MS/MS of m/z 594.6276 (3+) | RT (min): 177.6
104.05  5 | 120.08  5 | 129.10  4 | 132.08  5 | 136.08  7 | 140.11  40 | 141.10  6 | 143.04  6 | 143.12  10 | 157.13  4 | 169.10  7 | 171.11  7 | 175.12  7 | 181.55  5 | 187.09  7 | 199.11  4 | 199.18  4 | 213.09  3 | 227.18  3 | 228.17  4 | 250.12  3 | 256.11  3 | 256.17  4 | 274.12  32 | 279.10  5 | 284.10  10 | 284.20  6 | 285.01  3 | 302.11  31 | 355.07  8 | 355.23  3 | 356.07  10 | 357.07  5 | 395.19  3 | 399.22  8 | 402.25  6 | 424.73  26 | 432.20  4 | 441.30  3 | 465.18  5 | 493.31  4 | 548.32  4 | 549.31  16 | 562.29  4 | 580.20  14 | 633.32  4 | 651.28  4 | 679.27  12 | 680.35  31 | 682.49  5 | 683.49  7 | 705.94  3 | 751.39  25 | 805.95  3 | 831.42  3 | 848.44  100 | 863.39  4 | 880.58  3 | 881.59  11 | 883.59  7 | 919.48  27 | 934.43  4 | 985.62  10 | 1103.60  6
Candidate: DWYDVK(prop)APAMFNIR
Probability correct: 90%
PTMs: propionylation on K6 | Monoisotopic mass: 1780.8607 Da | Precursor error: +0.2 ppm | Bonds covered: 11 of 13 | From protein: Small ribosomal subunit protein eS1 (RPS3A, P61247) | Residues: 29-42 | Species: Homo sapiens | Observed mass: 1780.861 Da
Peaks accounted for:
m/z 104.05: imm. M
m/z 120.08: imm. F
m/z 136.08: imm. Y
m/z 141.10: int. AP-CO
m/z 169.10: int. AP
m/z 175.12: y1
m/z 228.17: int. K(prop)A-CO
m/z 256.17: int. K(prop)A
m/z 274.12: a2
m/z 279.10: int. YD
m/z 284.10: b2-H2O
m/z 284.20: int. VK(prop)
m/z 302.11: b2
m/z 355.23: int. VK(prop)A
m/z 399.22: int. DVK(prop)
m/z 402.25: y3
m/z 424.73: y7²⁺
m/z 432.20: b6²⁺
m/z 465.18: b3
m/z 549.31: y4
m/z 562.29: int. YDVK(prop)
m/z 580.20: b4
m/z 651.28: a5
m/z 679.27: b5
m/z 680.35: y5
m/z 751.39: y6
m/z 831.42: y7-NH3
m/z 848.44: y7
m/z 863.39: b6
m/z 919.48: y8
m/z 934.43: b7
m/z 1103.60: y9

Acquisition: Species listed for the study: Escherichia coli and Homo sapiens. Sample conditions: strain: A549; material: cells; treatment: 4% formaldehyde fixation; dose: 1 mM labeling reagent; time: 30 min labeling; medium: Ham's F-12K with 10% FBS. The protease used was trypsin. Fragmentation was carried out by HCD, with Orbitrap Eclipse as the instrument.